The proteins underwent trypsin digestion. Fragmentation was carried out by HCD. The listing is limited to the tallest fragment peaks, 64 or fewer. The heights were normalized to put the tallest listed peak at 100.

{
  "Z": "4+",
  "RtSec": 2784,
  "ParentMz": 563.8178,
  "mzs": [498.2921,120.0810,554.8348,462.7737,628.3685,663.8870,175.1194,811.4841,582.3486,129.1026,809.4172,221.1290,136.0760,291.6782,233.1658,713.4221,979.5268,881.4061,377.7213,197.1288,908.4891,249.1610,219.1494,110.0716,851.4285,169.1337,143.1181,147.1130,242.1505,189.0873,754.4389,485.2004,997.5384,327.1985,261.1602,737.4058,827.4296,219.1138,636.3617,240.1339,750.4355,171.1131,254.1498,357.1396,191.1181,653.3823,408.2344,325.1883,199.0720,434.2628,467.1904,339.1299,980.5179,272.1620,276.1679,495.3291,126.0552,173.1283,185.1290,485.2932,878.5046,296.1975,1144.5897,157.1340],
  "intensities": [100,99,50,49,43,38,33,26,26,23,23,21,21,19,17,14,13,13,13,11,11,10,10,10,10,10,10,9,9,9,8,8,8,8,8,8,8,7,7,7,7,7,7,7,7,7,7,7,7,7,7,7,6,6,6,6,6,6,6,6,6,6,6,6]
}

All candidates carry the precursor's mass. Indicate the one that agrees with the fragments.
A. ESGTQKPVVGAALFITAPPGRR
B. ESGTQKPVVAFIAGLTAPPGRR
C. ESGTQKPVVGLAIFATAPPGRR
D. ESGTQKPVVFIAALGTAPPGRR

B, peptide ESGTQKPVVAFIAGLTAPPGRR. How many b and y ions does each candidate match? 13 for A, 18 for B, 12 for C and 14 for D.

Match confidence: very strong, 99%
Matched peaks: 120.0810 (imm(F)), 143.1181 (int VA-CO), 157.1340 (int IA-CO), 169.1337 (int PV-CO), 171.1131 (int VA), 175.1194 (y1+), 185.1290 (int IA), 189.0873 (a2+), 191.1181 (int AF-CO), 197.1288 (int PV), 199.0720 (b2-H2O+), 219.1138 (int AF), 233.1658 (int FI-CO), 242.1505 (int IAG), 254.1498 (int GLT-H2O), 261.1602 (int FI), 272.1620 (int GLT), 291.6782 (y5++), 296.1975 (int PVV), 327.1985 (y6++), 357.1396 (b4-H2O+), 377.7213 (y7++), 408.2344 (int PPGR), 434.2628 (y8++), 462.7737 (y9++), 485.2004 (b5-H2O+), 485.2932 (y4+), 498.2921 (y10++), 554.8348 (y11++), 582.3486 (y5+), 628.3685 (y12++), 636.3617 (y6-NH3+), 653.3823 (y6+), 663.8870 (y13++), 713.4221 (y14++), 737.4058 (y7-NH3+), 754.4389 (y7+), 809.4172 (b8-H2O+), 811.4841 (y16++), 827.4296 (b8+), 908.4891 (b9-H2O+), 979.5268 (b10-H2O+), 997.5384 (b10+)